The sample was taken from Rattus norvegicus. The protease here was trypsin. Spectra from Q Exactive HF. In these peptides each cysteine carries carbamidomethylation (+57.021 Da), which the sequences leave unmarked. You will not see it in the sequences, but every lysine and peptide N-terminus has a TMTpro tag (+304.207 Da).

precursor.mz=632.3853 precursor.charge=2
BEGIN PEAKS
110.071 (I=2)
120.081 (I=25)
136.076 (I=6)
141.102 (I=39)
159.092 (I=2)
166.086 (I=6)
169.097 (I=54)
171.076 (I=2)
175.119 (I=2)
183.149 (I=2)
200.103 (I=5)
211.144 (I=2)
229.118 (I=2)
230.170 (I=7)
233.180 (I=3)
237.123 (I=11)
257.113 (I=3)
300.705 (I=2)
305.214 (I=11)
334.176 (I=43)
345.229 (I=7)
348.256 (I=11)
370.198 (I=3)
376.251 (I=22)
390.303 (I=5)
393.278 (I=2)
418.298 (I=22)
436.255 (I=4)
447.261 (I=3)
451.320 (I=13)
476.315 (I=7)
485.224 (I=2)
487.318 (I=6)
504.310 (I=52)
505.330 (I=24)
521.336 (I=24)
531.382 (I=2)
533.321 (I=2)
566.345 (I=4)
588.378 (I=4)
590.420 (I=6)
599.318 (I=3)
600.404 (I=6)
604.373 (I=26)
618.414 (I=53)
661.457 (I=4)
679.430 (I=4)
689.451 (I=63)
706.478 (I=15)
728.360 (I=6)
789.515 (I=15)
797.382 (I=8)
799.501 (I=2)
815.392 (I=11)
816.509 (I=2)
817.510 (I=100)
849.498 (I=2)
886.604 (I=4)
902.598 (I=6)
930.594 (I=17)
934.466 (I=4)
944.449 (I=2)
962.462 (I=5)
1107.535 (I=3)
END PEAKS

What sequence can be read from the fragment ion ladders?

A precursor at m/z 632.3853 with charge 2+ means a neutral mass of 1262.756 Da.

y-ion ladder, read starting at the C-terminus, from H2O plus a proton (19.018):
y1 166.086: +147.068 = F
y2 237.123: +71.037 = A
y3 334.176: +97.053 = P
y4 447.261: +113.085 = L/I
From the final y ion to the full peptide (MH+): 816.50 = an unassigned stretch

b ions read from the N-terminal end; the starting point is a proton (1.007):
b1 418.298: +417.291 = L/I with the terminal +304.21
b2 505.330: +87.032 = S
b3 618.414: +113.084 = L/I
b4 689.451: +71.037 = A
b5 817.510: +128.059 = Q
b6 930.594: +113.084 = L/I
Spacing between the final b ion and MH+ minus water: 315.16 = an unassigned stretch

The match is LSLAQLPAF (calculated mass 1262.756 Da). The ladders do not distinguish L from I.

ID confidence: 0.99
Peak labels: b5 = 817.510, b4 = 689.451, int. PA = 169.097, b3 = 618.414, y3 = 334.176, int. PA-CO = 141.102, imm. F = 120.081, b2 = 505.330, b1 = 418.298, b6 = 930.594, a5 = 789.515, whole tag = 305.214, y2 = 237.123, b2-H2O = 487.318, a3 = 590.420, a6 = 902.598, b3-H2O = 600.404, y1 = 166.086, int. AQ = 200.103, a1 = 390.303, a4 = 661.457, y4 = 447.261, int. LP-CO = 183.149, int. LP = 211.144, b5-H2O = 799.501